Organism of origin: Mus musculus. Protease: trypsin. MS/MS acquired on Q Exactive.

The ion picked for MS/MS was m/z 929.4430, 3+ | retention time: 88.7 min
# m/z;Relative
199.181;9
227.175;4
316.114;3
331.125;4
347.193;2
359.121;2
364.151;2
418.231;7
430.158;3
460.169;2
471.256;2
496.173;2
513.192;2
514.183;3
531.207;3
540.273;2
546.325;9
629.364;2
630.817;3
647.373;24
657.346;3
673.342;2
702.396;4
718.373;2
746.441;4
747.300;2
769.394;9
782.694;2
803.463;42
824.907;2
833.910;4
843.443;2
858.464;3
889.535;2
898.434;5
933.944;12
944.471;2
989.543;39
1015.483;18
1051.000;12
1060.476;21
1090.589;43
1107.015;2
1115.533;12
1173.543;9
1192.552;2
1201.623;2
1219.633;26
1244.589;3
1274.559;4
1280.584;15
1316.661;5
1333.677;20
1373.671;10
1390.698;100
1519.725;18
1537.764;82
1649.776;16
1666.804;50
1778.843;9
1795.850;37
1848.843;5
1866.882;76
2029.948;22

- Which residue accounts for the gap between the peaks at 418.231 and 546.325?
  That is a gap of 128.094, so it matches lysine (K) (residue mass 128.095).

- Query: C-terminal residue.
  K, lysine.

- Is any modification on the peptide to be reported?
  No modification to report.

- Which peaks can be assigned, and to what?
  y13 1390.70
y14 1537.76
y17 1866.88
y15 1666.80
y10 1090.59
y8 803.46
y9 989.54
y16 1795.85
y11 1219.63
y6 647.37
y18 2029.95
y12 1333.68
y18++ 1015.48
y15-NH3 1649.78
y23++ 1280.58
y17++ 933.94
y19++ 1051.00
y13-NH3 1373.67
a2 199.18
y5 546.33
y16-NH3 1778.84
y14++ 769.39
y4 418.23
y12-NH3 1316.66
y16++ 898.43
y7 746.44
int(TND) 331.13
b2 227.18
y15++ 833.91
int(DEA) 316.11
int(NDEA) 430.16
y3 347.19
int(NDE) 359.12
y15-H2O++ 824.91
int(TNDE) 460.17
y11-H2O 1201.62
y20-NH3++ 1107.02
int(EAY) 364.15
y6-H2O 629.36
b5-NH3 540.27

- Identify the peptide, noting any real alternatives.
  LITNDEAYAEEFGNETWGVTKAAEK
Match probability: 99%

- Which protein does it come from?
  Calreticulin (Calr, P14211), residues 331 to 355.